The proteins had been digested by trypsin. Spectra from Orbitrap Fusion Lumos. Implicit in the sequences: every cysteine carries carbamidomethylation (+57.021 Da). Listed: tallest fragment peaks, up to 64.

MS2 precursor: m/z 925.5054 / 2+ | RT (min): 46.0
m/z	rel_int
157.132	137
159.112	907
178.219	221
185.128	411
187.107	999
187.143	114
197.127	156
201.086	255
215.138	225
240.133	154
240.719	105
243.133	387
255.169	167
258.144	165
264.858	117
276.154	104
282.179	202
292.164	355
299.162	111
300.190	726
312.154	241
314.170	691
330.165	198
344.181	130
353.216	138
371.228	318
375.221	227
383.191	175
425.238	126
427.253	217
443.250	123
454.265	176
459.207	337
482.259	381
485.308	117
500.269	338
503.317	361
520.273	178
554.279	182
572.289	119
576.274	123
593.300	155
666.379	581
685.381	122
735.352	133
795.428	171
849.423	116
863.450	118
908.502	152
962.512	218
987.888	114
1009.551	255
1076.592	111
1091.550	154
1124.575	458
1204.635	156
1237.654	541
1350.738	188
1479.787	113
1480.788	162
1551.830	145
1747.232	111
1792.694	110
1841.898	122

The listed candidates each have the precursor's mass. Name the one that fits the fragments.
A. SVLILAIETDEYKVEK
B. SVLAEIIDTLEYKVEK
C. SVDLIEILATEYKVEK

The answer is B.

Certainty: very high, 99%
Matched peaks: 187.107 is b2; 159.112 is a2; 300.190 is b3; 314.170 is LAE internal; 666.379 is y5; 1237.654 is y10; 1124.575 is y9; 185.128 is LA internal; 243.133 is EI internal; 482.259 is b5-H2O; 503.317 is y4; 292.164 is YK internal; 500.269 is b5; 459.207 is DTLE internal; 371.228 is b4; 201.086 is AE internal; 1009.551 is y8; 312.154 is IDT-H2O internal; 375.221 is y3; 215.138 is TL internal; 427.253 is LAEI internal; 282.179 is b3-H2O; 330.165 is IDT internal; 1350.738 is y11; 554.279 is y9-NH3(2+); 520.273 is EYKV internal; 795.428 is y6; 258.144 is y2-H2O; 1480.788 is y12+i; 197.127 is TL-H2O internal; 908.502 is y7; 353.216 is b4-H2O; 157.132 is LA-CO internal; 344.181 is TLE internal; 443.250 is IIDT internal; 485.308 is y4-H2O; 187.143 is TL-CO internal; 1479.787 is y12; 276.154 is y2